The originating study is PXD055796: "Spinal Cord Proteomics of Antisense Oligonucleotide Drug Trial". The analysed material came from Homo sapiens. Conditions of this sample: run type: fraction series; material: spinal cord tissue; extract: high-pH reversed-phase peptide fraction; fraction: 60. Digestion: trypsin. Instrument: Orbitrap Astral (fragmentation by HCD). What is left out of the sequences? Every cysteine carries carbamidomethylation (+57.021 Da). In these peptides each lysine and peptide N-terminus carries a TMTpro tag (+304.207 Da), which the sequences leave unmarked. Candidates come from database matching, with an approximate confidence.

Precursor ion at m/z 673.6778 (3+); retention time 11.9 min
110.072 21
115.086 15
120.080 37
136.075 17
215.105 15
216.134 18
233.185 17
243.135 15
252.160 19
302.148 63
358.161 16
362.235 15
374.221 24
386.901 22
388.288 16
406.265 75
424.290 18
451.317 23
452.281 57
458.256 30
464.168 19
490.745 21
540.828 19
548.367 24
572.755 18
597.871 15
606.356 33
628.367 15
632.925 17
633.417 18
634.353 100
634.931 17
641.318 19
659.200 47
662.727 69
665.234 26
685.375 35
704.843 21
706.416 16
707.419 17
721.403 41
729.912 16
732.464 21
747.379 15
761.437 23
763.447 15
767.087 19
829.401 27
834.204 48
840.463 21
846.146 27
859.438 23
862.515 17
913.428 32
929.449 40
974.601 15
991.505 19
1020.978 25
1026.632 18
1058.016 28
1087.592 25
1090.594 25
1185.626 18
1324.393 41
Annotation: {"302.148": "y2", "358.161": "int LED", "406.265": "b1", "458.256": "y3", "606.356": "a3", "628.367": "y5", "634.353": "b3", "685.375": "y6", "859.438": "b13++", "929.449": "y8", "991.505": "b6", "1090.594": "b7"}
Proposed peptide: TPMLEDVDEGGIRPW, probability 98%
Formula: C83[13C]7H140N20[15N]2O28S; Mass error: +0.6 ppm; Share of listed intensity explained: 28%; Protein match: Plexin-B1 (PLXNB1, O43157)